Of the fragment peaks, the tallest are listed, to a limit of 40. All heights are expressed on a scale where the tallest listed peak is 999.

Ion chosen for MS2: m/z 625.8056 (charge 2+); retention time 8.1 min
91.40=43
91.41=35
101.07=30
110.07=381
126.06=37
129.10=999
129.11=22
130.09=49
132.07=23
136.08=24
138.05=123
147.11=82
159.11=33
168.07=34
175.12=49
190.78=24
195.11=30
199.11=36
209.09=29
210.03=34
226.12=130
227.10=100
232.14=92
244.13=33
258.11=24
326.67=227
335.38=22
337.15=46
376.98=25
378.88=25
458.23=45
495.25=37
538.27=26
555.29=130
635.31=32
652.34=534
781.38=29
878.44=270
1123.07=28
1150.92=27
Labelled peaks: y1 (175.12) | y2 (232.14) | y6++ (326.67) | y4 (458.23) | y9-NH3++ (495.25) | y5-NH3 (538.27) | y5 (555.29) | y6-NH3 (635.31) | y6 (652.34) | y7 (781.38) | y8 (878.44)
Ranked matches:
  EDKPEPPPEGR - secure, 99%
Molecular formula: C53H83N15O20
Calculated mass: 1249.5939 Da
Error: +2.2 ppm
Cleavages seen: 7 of 10
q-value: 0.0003
Precursor neutral mass: 1249.597 Da

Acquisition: This sample is of Glycine max origin. The study looks for proteins that associate with soybean isoflavone synthase 2 (GmIFS2) in stems infected with Sclerotinia sclerotiorum, to characterise the isoflavonoid metabolon linked to glyceollin biosynthesis. GmIFS2-YFP transgenic plants were pulled down with anti-GFP beads and compared with wild-type extracts spiked with recombinant YFP, with three biological replicates per group. Stem protein extract; anti-GFP magnetic bead co-IP; on-bead trypsin digestion; HLB cleanup; Easy-nLC 1000 C18 nano-LC, 150 min gradient; Q Exactive top-10 DDA, m/z 300–2000. Experimental condition: strain: Williams 82; material: stem; genotype: GmIFS2-YFP transgenic; treatment: Sclerotinia sclerotiorum infection; extract: anti-GFP co-immunoprecipitation. The proteins were cleaved with trypsin. Analysis was carried out on Q Exactive.